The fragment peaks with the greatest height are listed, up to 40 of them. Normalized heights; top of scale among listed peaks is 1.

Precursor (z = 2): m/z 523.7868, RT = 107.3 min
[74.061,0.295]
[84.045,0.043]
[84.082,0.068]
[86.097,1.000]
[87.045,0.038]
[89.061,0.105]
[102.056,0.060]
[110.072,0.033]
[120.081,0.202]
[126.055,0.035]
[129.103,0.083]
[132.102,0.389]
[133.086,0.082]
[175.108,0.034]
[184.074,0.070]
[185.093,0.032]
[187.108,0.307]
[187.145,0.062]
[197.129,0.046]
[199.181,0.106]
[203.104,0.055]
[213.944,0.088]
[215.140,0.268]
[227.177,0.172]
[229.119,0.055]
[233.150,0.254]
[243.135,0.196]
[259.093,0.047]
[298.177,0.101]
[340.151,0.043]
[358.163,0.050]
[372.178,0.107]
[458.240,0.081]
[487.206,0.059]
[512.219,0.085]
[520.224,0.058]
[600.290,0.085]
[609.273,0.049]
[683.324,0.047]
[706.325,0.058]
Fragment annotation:
y1 +L	132.102
y2 +T	233.150
b2 +LE	243.135
b3 +E	372.178
b5 +LD	600.290
a2	215.140
internal TT-CO	175.108
internal TT-H2O	185.093
internal TT	203.104
internal LD	229.119
internal EE	259.093
internal ELD-H2O	340.151
internal ELD	358.163
internal EELD	487.206
imm T	74.061
imm E-H2O	84.045
imm L/I	86.097
imm E	102.056
Ranking: {"LEELDLTTL": "99%"}
Modified residues: none
Chemical formula: C46H79N9O18
Theoretical neutral mass: 1045.5543 Da
Intensity explained: 61%
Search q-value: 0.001
From protein: Regulating synaptic membrane exocytosis protein 4 (RIMS4, Q9H426)
Position in protein: 220-228
Protein's organism: Homo sapiens
Residues the ladder does not order: L1-E2, L4-D5, L6-T7

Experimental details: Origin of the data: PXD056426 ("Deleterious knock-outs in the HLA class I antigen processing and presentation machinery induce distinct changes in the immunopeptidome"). The sample is from Homo sapiens. Sample conditions: strain: HAP1; material: cultured cells; extract: HLA class I immunopeptides (W6/32 immunoprecipitation). Enzyme: none (no digestion step). Acquisition: HCD on Q Exactive HF.